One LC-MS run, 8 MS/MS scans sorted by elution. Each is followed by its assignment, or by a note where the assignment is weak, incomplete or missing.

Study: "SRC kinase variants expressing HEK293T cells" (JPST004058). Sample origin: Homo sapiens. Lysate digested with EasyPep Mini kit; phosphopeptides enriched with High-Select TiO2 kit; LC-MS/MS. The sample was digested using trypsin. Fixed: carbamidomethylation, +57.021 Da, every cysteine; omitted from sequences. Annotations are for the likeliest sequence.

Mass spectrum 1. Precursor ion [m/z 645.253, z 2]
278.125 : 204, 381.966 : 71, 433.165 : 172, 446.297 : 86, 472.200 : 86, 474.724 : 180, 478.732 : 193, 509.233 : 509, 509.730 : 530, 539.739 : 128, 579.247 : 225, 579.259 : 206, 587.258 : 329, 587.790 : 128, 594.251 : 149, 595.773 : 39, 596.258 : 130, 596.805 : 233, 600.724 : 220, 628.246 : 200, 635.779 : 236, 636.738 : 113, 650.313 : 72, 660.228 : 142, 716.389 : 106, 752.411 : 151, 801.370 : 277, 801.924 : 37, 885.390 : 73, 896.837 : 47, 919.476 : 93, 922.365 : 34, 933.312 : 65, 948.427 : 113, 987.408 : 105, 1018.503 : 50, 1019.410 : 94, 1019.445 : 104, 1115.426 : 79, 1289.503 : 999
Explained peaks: 472.200: y3 +CHR, 801.370: y6 +SEL, 948.427: y7 +F, 474.724: y7²⁺, 1115.426: y8 +S(ph), 509.233: y8-H3PO4²⁺, 596.258: p-H3PO4²⁺, 636.738: p-NH3²⁺, 509.730: y8-H3PO4²⁺ 13C
Best match: SSS(ph)FSELCHR (80%); else S(ph)SSFSELCHR (5%)
Localization is not certain.

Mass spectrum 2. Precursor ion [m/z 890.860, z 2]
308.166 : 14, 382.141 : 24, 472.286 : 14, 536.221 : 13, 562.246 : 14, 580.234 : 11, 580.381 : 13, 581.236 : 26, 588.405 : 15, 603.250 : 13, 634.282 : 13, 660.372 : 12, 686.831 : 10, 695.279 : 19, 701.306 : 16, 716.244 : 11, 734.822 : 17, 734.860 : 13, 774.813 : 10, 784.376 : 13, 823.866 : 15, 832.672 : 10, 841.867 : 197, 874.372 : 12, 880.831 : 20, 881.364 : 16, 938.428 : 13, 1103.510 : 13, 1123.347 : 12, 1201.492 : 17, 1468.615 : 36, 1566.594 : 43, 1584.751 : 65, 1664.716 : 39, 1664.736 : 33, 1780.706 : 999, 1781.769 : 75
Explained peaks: 1201.492: y10, 1566.594: y13 +S(ph)PT, 382.141: b3 +TLS(ph), 580.234: b5 +PT, 1103.510: y10-H3PO4, 1468.615: y13-H3PO4, 734.822: y13-H3PO4²⁺, 841.867: p-H3PO4²⁺
Best match: TLS(ph)PTPS(ph)AEGYQDVR (55%)

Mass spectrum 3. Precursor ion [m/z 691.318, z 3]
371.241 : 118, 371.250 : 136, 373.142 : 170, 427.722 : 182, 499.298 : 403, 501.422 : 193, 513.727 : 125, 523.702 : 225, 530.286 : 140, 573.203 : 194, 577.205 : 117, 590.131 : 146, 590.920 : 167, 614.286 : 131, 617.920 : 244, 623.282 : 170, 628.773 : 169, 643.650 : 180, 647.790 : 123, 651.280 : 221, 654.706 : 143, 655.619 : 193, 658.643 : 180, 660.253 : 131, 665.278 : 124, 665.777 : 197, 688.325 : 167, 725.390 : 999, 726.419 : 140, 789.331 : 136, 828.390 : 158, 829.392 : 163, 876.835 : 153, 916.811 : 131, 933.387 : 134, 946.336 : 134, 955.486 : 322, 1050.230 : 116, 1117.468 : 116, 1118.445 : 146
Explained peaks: 371.241: y3 +PVR, 499.298: y4 +Q, 725.390: y6 +PE, 427.722: y7²⁺ +E, 955.486: y8 +T, 828.390: b6, 1117.468: b8 +CE, 665.278: b10-H2O²⁺, 665.777: b10-H2O²⁺ 13C, 829.392: b6 13C
Best match: KLEY(ph)TICETEPEQPVR (90%)

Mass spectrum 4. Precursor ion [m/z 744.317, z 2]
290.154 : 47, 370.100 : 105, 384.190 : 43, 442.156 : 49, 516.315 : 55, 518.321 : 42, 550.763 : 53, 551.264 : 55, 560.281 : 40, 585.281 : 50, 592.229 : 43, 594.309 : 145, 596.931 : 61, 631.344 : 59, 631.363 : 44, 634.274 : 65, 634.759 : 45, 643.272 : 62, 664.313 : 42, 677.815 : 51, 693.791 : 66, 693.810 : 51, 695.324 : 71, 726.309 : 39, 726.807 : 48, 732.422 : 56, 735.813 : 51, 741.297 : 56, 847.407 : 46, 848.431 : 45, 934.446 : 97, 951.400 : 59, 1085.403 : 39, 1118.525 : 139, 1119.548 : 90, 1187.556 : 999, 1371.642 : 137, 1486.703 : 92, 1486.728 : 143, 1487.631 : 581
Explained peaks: 516.315: y4, 631.344: y5 +D, 847.407: y7 +DT, 934.446: y8 +S, 1118.525: y10 +PS, 643.272: y11²⁺ +S(ph), 693.791: y12²⁺ +T, 370.100: b3 +TTS(ph), 1085.403: b10, 550.763: y10-H2O²⁺, 551.264: y10-NH3²⁺, 1187.556: y11-H3PO4, 634.274: y11-H2O²⁺, 634.759: y11-NH3²⁺, 695.324: p-H3PO4²⁺, 735.813: p-NH3²⁺, 1487.631: p
Best match: TTS(ph)PSSDTDLLDR (95%)

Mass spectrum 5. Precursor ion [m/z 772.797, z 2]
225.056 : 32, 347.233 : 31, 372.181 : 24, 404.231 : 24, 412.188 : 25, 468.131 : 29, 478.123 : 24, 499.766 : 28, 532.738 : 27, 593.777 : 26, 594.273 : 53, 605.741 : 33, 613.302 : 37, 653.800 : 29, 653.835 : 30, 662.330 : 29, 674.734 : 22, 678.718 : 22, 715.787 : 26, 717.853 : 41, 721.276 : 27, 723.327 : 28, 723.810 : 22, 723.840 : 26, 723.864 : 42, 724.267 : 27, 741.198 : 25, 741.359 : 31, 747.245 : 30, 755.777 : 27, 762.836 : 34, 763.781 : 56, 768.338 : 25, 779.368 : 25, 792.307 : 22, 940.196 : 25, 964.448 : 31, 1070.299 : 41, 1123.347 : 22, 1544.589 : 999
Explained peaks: 347.233: y3 +ISK, 593.777: y9²⁺, 1070.299: b7, 468.131: a3, 723.810: p-H3PO4²⁺, 763.781: p-H2O²⁺, 1544.589: p
Best match: DY(ph)HSY(ph)MLQISK (75%); else DY(ph)HS(ph)YMLQISK (5%); else DYHS(ph)Y(ph)MLQISK (5%)
Localization is not certain.

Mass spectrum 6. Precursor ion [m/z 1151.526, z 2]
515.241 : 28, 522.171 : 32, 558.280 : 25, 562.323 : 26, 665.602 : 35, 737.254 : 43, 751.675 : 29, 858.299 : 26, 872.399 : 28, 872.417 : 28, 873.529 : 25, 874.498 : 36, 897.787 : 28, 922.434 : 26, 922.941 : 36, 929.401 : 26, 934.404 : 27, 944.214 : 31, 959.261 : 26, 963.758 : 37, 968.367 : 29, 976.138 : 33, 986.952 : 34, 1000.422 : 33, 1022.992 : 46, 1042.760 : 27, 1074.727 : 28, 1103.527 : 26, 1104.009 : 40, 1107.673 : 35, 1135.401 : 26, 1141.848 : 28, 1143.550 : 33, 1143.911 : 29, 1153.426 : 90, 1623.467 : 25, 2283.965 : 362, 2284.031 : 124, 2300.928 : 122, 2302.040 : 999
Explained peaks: 562.323: y5, 874.498: y9, 922.434: y17²⁺, 558.280: b5, 872.399: b8 +ENA, 922.941: y17²⁺ 13C
Best match: EETVVENAT(ph)PDYAAGLVSTQK (60%); else EETVVENATPDY(ph)AAGLVSTQK (25%)
Localization is not certain.

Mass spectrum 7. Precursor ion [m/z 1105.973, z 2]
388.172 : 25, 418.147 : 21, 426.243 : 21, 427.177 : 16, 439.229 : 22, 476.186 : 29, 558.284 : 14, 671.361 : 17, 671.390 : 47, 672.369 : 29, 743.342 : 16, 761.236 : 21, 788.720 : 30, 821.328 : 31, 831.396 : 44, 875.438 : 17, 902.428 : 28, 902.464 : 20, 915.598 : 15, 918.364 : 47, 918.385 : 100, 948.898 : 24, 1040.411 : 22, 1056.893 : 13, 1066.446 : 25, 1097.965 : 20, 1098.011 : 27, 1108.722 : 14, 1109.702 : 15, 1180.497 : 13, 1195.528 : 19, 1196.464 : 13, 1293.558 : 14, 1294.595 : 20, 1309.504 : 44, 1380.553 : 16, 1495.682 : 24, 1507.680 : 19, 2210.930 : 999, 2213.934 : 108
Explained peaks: 439.229: y3 +TYR, 821.328: y7, 918.364: y8 +P, 1309.504: y11 +DEF, 1380.553: y12 +A, 558.284: b5, 671.361: b6 +I, 831.396: b7 +C, 902.428: b8 +A, 1293.558: b11 +DEF, 1040.411: y18-H2O²⁺, 2210.930: p
Best match: ISDLEICADEFPGS(ph)SATYR (30%); else ISDLEICADEFPGSS(ph)ATYR (30%); else ISDLEICADEFPGSSATY(ph)R (25%)
Localization is not certain.

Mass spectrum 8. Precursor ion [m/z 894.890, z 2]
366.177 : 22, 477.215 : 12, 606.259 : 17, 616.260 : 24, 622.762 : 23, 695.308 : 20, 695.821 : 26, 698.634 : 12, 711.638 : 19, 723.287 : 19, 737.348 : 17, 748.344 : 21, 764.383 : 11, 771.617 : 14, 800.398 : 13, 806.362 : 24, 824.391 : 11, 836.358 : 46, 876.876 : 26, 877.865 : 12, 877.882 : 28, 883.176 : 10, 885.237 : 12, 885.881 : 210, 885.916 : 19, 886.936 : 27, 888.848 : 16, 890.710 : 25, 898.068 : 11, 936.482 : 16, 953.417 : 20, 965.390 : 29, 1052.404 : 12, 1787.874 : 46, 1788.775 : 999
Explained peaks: 723.287: y5, 836.358: y6 +L, 965.390: y7 +E, 366.177: b3 +EHV, 737.348: b6 +EEI, 824.391: b7 +S, 953.417: b8 +E, 477.215: b8²⁺, 606.259: b5-H2O, 806.362: b7-H2O, 885.881: p-H2O²⁺, 1788.775: p
Best match: EHVEEISELFY(ph)DAK (90%)